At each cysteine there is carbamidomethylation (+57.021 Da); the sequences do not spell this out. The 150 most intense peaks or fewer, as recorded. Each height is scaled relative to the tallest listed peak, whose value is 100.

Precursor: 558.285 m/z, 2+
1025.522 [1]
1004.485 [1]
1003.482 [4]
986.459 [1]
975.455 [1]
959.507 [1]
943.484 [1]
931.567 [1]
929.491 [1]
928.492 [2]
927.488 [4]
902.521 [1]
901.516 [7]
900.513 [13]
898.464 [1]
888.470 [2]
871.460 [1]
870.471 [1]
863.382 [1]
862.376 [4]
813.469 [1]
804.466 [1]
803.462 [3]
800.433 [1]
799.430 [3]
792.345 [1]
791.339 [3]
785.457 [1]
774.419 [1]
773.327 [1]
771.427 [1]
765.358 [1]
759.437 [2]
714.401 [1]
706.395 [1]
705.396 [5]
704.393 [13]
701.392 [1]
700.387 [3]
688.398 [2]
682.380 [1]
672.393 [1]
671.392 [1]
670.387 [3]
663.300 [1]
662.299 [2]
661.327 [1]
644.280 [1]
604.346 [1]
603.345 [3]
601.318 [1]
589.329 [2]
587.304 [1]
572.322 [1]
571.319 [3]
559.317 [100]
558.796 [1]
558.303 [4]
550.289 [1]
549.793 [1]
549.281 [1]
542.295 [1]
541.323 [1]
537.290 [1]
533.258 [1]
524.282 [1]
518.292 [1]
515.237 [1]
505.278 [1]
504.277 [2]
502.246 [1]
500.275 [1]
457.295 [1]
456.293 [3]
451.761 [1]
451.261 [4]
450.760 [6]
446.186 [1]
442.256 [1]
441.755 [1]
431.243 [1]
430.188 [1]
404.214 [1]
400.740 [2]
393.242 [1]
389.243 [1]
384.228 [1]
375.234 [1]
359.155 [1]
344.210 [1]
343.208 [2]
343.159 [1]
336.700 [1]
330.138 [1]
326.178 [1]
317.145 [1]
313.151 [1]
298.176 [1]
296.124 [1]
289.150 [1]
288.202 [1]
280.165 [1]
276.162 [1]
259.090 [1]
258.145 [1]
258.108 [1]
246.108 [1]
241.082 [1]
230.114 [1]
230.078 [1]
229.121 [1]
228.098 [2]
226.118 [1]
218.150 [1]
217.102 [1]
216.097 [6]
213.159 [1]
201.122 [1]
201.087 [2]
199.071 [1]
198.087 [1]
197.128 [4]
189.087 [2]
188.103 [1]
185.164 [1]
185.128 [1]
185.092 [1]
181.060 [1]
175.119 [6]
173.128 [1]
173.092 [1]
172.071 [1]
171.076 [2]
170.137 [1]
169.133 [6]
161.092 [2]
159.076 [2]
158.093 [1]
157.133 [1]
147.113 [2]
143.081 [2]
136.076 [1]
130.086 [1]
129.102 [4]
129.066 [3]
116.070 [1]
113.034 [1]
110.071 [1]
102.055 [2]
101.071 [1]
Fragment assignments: 175.119 y1 +R; 343.208 y3 +PA; 456.293 y4 +I; 571.319 y5 +D; 670.387 y6 +V; 799.430 y7 +E; 870.471 y8 +A; 927.488 y9 +G; 189.087 b2 +ST; 246.108 b3 +G; 317.145 b4 +A; 446.186 b5 +E; 158.093 y1-NH3; 326.178 y3-NH3; 171.076 b2-H2O; 228.098 b3-H2O; 161.092 a2; 289.150 a4; 549.281 precursor-H2O²⁺; 230.114 internal TGA; 258.108 internal GAE; 359.155 internal TGAE; 102.055 E immonium; 344.210 y3 13C; 457.295 y4 13C; 572.322 y5 13C; 671.392 y6 13C; 672.393 y6 13C2; 800.433 y7 13C; 928.492 y9 13C; 929.491 y9 13C2
Proposed peptide: STGAEVDIPAR
Posterior probability: 0.99
Theoretical neutral mass: 1114.5619 Da
Share of listed intensity explained: 15%
Cleavage: one end was not made by the enzyme
Order taken from the database: S1-T2, P9-A10

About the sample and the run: Proteins were cut into peptides with trypsin. The peptide ions were fragmented by HCD; the mass spectrometer was Orbitrap Exploris 480.